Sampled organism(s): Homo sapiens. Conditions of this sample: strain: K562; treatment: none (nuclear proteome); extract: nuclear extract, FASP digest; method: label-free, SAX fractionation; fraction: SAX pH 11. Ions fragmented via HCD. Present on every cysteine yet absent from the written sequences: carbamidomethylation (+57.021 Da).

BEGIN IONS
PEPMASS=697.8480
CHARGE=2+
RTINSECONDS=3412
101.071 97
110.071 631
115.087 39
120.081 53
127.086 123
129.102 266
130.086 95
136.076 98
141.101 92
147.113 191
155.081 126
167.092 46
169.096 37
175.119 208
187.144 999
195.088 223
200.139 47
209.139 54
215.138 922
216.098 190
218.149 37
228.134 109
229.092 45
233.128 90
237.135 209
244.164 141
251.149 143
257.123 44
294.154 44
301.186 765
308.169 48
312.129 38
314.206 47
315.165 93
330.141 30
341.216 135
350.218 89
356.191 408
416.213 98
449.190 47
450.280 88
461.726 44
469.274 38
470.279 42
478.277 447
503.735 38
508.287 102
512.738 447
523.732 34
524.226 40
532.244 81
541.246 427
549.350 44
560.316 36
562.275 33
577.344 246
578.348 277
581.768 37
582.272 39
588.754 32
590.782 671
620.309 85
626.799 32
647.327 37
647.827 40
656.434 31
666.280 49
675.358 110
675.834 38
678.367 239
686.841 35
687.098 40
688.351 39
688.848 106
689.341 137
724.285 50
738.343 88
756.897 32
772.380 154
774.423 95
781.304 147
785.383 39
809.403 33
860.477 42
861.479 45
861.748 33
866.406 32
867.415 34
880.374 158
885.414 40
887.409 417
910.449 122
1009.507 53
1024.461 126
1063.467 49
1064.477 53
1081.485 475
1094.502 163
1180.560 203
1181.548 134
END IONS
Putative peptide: TLVGHDDQLDGPK
Conf.: confident
Lower-ranked matches: none in contention
Modifications: none
Calculated mass: 1393.6838 Da
Protein match: Origin recognition complex subunit 5 (ORC5, O43913)
Species: Homo sapiens
Measured neutral mass: 1393.681 Da
Identified fragments: 187.144 [a2] | 215.138 [b2] | 301.186 [y3] | 590.782 [y11²⁺] | 110.071 [imm. H] | 1081.485 [y10] | 512.738 [y9²⁺] | 541.246 [y10²⁺] | 887.409 [y8] | 129.102 [y1-H2O] | 195.088 [internal GH] | 1180.560 [y11] | 147.113 [y1] | 1094.502 [b10] | 772.380 [y7] | 244.164 [y2] | 689.341 [prec-NH3²⁺] | 1024.461 [y9] | 155.081 [internal GP] | 127.086 [internal GP-CO] | 688.848 [prec-H2O²⁺] | 508.287 [b5] | 416.213 [y4] | 101.071 [imm. Q] | 130.086 [y1-NH3] | 738.343 [b7] | 532.244 [y10-H2O²⁺] | 1064.477 [y10-H2O M+1] | 1063.467 [y10-H2O] | 314.206 [b3] | 167.092 [internal GH-CO] | 294.154 [internal VGH] | 647.827 [y12²⁺ M+1] | 582.272 [y11-NH3²⁺] | 503.735 [y9-H2O²⁺] | 647.327 [y12²⁺] | 867.415 [b8 M+1] | 866.406 [b8]